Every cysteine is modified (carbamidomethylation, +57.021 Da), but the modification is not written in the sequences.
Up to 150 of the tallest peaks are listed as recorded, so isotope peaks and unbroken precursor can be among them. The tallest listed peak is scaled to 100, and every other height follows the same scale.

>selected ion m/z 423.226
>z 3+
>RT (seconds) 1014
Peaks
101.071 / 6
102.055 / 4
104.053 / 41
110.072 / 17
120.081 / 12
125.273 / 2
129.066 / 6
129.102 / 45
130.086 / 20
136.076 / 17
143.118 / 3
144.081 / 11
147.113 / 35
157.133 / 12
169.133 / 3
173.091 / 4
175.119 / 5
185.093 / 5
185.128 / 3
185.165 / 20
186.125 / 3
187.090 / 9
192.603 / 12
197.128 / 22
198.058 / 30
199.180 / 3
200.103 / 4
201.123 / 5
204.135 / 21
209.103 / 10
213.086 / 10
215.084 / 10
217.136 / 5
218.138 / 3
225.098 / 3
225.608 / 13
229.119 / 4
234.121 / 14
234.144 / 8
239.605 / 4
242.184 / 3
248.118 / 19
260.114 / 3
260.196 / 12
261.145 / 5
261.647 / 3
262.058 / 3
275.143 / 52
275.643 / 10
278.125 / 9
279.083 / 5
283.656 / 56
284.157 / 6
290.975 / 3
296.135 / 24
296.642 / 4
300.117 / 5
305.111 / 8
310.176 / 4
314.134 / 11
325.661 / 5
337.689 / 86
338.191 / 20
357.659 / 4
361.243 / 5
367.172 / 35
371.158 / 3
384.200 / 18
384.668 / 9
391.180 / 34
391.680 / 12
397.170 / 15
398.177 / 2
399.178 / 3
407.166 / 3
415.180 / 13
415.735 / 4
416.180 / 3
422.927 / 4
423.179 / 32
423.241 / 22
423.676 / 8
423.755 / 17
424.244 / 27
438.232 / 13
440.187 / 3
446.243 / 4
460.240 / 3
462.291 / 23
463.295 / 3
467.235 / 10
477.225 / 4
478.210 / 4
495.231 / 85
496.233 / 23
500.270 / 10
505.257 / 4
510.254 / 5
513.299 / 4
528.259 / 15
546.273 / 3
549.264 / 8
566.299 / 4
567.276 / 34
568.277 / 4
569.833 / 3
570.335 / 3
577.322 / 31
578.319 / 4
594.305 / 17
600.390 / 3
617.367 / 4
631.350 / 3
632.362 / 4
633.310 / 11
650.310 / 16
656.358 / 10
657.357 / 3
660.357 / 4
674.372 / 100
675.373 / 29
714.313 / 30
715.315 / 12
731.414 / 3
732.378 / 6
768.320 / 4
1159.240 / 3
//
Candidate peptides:
- ASHAQVPDTTLK 99%
Molecular formula: C54H90N16O19 | Theoretical neutral mass: 1266.6568 Da | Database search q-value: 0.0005 | Protein: non-specific serine/threonine protein kinase (PSYICH_LOCUS4557, A0A9P0CR31) | Protein positions: 6761-6772 | Species: Psylliodes chrysocephalus | Stretches of unproven order: A1-H3
Identified fragments: immonium Q 101.071, immonium H 110.072, y1-18 129.102, y1-17 130.086, y1 147.113, b5-17^2 239.605, y2-18 242.184, b5^2 248.118, y2 260.196, b3-18 278.125, b3 296.135, int(PDT) 314.134, y6^2 337.689, y6^2+i 338.191, y3 361.243, b4 367.172, int(PDTT) 415.180, int(PDTT)+i 416.180, y4 462.291, y4+i 463.295, a5 467.235, b5-18 477.225, b5 495.231, b5+i 496.233, y5 577.322, b6 594.305, y6-18 656.358, y6-18+i 657.357, y6 674.372, y6+i 675.373

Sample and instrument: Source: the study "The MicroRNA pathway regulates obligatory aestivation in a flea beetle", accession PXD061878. The specimen is from Psylliodes chrysocephalus. Recorded for this sample: material: whole body, adult females (pool of 4). Protease: trypsin. Spectra were recorded on Q Exactive using HCD fragmentation.